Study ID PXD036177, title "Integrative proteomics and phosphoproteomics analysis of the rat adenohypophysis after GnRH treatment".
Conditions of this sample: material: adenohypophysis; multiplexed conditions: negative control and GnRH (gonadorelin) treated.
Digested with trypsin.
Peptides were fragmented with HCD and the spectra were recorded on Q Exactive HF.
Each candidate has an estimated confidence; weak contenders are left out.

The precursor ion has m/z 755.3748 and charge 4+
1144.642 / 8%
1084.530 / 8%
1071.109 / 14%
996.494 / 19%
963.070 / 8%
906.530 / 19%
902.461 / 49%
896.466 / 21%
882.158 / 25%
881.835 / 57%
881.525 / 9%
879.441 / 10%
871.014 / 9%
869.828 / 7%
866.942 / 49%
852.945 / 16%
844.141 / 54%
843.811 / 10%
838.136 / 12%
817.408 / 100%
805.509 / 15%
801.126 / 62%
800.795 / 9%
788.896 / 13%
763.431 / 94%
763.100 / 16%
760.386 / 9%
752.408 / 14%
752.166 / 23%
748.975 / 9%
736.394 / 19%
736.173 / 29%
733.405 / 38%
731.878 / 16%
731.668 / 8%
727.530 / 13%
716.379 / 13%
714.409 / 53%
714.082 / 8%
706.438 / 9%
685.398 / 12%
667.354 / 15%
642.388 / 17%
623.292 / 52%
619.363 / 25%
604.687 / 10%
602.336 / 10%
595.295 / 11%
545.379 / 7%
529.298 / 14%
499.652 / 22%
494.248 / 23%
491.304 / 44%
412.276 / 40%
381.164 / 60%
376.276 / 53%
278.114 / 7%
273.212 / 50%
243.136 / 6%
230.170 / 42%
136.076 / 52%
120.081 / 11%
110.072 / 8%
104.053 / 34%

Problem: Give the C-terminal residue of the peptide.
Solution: K, that is, lysine.

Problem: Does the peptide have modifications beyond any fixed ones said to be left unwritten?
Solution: Yes. Present: a TMT 6/10/11-plex tag on the N-terminus and a TMT 6/10/11-plex tag on K23.

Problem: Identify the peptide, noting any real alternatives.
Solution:
1. (+229.16)-VTYLVHDFEEGGGVAMGMYNQDK(+229.16), 99%

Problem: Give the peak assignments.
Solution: y1 = 376.276, y2 = 491.304, y3 = 619.363, y4 = 733.405, y5 = 896.466, y7 = 1084.530, b4 = 706.438, b5 = 805.509, b7++ = 529.298, b9++ = 667.354, b10++ = 731.878, b11++ = 760.386, b12++ = 788.896, b13++ = 817.408, b14++ = 866.942, b15++ = 902.461, b17++ = 996.494, y3-NH3 = 602.336, y4-NH3 = 716.379, y5-NH3 = 879.441, b2-H2O = 412.276, internal-YN = 278.114, imm. M = 104.053, imm. H = 110.072, imm. F = 120.081, imm. Y = 136.076, cleaved tag = 230.170

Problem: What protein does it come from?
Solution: Isocitrate dehydrogenase [NADP] cytoplasmic (Idh1, P41562), residues 165 to 187 (shared; other genes: 1).

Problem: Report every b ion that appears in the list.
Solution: b4, b5, b7, b9, b10, b11, b12, b13, b14, b15 and b17.

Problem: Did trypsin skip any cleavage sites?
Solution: Zero.

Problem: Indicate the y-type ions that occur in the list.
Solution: y1, y2, y3, y4, y5 and y7.